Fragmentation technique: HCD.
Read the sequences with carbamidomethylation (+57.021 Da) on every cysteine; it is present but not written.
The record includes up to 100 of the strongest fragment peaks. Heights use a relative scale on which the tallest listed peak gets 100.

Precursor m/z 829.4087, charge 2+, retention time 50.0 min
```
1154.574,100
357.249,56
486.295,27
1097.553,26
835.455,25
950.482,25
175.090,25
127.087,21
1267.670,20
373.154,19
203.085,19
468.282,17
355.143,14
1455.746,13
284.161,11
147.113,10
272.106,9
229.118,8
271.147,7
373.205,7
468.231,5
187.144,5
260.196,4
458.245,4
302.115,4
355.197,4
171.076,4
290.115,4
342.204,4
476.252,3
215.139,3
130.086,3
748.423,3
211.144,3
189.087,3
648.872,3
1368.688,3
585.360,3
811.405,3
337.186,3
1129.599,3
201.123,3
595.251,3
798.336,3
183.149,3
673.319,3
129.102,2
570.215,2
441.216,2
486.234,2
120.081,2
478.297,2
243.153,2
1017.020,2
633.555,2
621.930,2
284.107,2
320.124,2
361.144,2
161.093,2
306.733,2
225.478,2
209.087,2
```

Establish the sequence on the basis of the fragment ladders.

The neutral mass is 1656.803 Da for the 2+ precursor at m/z 829.4087.

The y ions, taken from the C-terminus, build up from water plus a proton (19.018):
y1 147.113: +128.095 = K
y2 260.196: +113.083 = L/I
y3 357.249: +97.053 = P
y4 486.295: +129.046 = E
y5 585.360: +99.065 = V
y6 748.423: +163.063 = Y
y7 835.455: +87.032 = S
y8 950.482: +115.027 = D
y9 1097.553: +147.071 = F
y10 1154.574: +57.021 = G
y11 1267.670: +113.096 = L/I
y13 1455.746: +188.076 = tentatively G + M, or S + T, order unknown
Subtracting the last y ion from MH+: 202.06 = tentatively A + M, or D + S, order unknown

The b series is read from the N-terminus and starts from a proton (1.007):
b2 203.085: +202.078 = tentatively A + M, or D + S, or T + T, order unknown
b3 290.115: +87.030 = S

Between the cleavages of b 290.115 and y 1267.670, by the precursor mass: 101.03 = T

Partial sequence: [202.078 Da]STLGFDSYVEPLK. I and L are not distinguished.

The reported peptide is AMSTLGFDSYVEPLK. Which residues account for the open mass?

202.078 = AM (calculated 202.078)
Whole peptide: calculated 1656.807 Da, measured 1656.803.

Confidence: 99%
Identified fragments: {"147.113": "y1", "260.196": "y2", "357.249": "y3", "486.295": "y4", "585.360": "y5", "748.423": "y6", "835.455": "y7", "950.482": "y8", "1097.553": "y9", "1154.574": "y10", "1267.670": "y11", "1368.688": "y12", "1455.746": "y13", "203.085": "b2", "290.115": "b3", "129.102": "y1-H2O", "130.086": "y1-NH3", "468.282": "y4-H2O", "272.106": "b3-H2O", "373.154": "b4-H2O", "486.234": "b5-H2O", "175.090": "a2", "161.093": "int ST-CO", "171.076": "int ST-H2O", "183.149": "int PL-CO", "187.144": "int TL-CO", "189.087": "int ST", "201.123": "int VE-CO", "211.144": "int PL", "215.139": "int TL", "229.118": "int VE", "320.124": "int GFD", "120.081": "imm(F)"}